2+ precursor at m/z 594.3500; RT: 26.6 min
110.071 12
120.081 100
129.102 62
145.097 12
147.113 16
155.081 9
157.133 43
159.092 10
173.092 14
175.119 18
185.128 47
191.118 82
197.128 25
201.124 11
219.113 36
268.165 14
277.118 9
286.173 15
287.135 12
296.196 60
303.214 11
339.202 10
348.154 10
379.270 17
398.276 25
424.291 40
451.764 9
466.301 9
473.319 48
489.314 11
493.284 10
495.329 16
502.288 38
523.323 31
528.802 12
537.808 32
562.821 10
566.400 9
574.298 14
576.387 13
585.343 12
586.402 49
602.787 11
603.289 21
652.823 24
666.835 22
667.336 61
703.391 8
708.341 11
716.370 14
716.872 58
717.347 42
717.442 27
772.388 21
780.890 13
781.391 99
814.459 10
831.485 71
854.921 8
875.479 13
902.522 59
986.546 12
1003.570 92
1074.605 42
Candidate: IATANMLGIRK, 99%
Mods: none; Matched intensity: 42%; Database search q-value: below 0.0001; From protein: Large ribosomal subunit protein uL16m (MRPL16, Q9NX20); Protein positions: 218-228; Measured neutral mass: 1186.685 Da; Residues whose order the peaks leave open: G8-I9
Ion assignments: 129.102 y1-18, 147.113 y1, 157.133 a2, 185.128 b2, 268.165 b3-18, 286.173 b3, 287.135 internal TAN, 303.214 y2, 339.202 b4-18, 451.764 y8^2, 473.319 y4, 493.284 y9-18^2, 502.288 y9^2, 528.802 y10-18^2, 537.808 y10^2, 585.343 precursor-18^2, 586.402 y5, 717.442 y6, 814.459 y7-17, 831.485 y7, 902.522 y8, 986.546 y9-17, 1003.570 y9, 1074.605 y10

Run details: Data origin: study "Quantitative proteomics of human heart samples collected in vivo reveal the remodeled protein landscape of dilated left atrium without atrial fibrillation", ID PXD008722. The material is from Homo sapiens. Tissue homogenized, TCA precipitated, reduced/alkylated, Lys-C/trypsin in-solution digest, C18 SepPak desalting, high-pH reversed-phase prefractionation into 12 fractions; nano-LC C18 1 h gradient, Q Exactive HF, positive ESI, data-dependent Top12 HCD. The sample: material: right atrium biopsy; clinical group: mitral valve regurgitation; fraction: 6. Proteolysis: trypsin. Method used for fragmentation: HCD.